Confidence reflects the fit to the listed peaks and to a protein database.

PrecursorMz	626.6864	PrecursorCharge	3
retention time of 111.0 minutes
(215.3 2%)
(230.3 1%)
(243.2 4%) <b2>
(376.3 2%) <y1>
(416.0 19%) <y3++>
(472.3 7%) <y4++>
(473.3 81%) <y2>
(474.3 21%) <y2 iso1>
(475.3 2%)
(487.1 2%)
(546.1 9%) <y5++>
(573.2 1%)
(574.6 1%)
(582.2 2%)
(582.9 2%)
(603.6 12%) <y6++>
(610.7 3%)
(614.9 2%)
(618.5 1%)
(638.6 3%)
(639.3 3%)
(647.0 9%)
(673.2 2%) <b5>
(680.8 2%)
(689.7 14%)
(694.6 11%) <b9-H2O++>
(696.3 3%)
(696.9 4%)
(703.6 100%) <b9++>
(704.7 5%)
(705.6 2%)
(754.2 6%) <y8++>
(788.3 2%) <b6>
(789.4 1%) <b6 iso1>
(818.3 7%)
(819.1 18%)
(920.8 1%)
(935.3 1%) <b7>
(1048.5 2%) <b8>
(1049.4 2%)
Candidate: LEEDWDFLK(+229.16)PK(+229.16) (99%)
Modifications: a TMT 6/10/11-plex tag on K9 and a TMT 6/10/11-plex tag on K11
Monoisotopic mass: 1877.0340 Da
Matched intensity: 75%
Bonds covered: 8 of 10
Taxon: Paratrimastix pyriformis
Residues the ladder does not order: L1-E2, D4-W5

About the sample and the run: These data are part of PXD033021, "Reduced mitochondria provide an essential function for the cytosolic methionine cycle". Species of origin: Paratrimastix pyriformis. Recorded for this sample: material: cells; tmt channels: differential centrifugation subcellular fractions (LOPIT). The protease here was trypsin. The spectra come from Orbitrap Fusion, and fragmentation was by CID. MS2 resolution: low (0.5 m/z tolerance).